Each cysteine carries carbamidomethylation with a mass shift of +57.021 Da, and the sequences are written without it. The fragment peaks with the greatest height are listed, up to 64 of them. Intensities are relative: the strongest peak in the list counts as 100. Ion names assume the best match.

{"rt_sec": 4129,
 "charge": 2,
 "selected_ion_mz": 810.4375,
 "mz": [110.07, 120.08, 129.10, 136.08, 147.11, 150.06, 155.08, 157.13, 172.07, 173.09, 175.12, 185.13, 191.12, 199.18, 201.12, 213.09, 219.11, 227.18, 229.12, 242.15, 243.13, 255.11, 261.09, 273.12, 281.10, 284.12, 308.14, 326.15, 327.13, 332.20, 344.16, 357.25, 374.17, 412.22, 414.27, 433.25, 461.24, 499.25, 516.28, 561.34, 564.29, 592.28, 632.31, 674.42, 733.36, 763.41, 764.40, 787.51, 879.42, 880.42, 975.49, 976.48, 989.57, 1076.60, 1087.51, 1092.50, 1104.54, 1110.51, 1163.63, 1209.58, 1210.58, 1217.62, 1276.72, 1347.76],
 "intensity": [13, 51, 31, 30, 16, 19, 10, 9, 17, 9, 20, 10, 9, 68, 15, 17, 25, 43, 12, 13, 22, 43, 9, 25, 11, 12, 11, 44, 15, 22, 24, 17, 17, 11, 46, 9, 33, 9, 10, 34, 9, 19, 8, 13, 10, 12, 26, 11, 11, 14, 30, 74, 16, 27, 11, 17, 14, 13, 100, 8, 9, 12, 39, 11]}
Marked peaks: [(120.08, "imm F"), (129.10, "y1-H2O"), (147.11, "y1"), (155.08, "int GP"), (157.13, "int AI-CO"), (172.07, "b2"), (173.09, "int TA"), (185.13, "int AI"), (199.18, "int LL-CO"), (201.12, "int IS"), (227.18, "int LL"), (229.12, "int DL"), (255.11, "b3-H2O"), (273.12, "b3"), (326.15, "b4-H2O"), (327.13, "b4-NH3"), (344.16, "b4"), (357.25, "y3"), (414.27, "y4"), (561.34, "y5"), (674.42, "y6"), (787.51, "y7"), (989.57, "y9"), (1076.60, "y10"), (1163.63, "y11"), (1276.72, "y12"), (1347.76, "y13")]
Likeliest peptide: GNTAISSSDLLFGPLK
Reliability: 99%
Other possibilities: n/a
Modifications: none
Chemical formula: C72H118N18O24
Calculated mass: 1618.8566 Da
Precursor error: +2.4 ppm
Backbone bonds with an ion: 12 of 15
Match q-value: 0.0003
Likely also present: KMGDTVTFETVIQPDALEFQR (3+), giving y1 175.12, b6 632.31, b7 733.36, y6 763.41, b8 880.42, y8 975.49, b10 1110.51, b11 1209.58

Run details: For digestion, trypsin was used. Acquisition details: instrument Orbitrap Exploris 480, fragmentation HCD.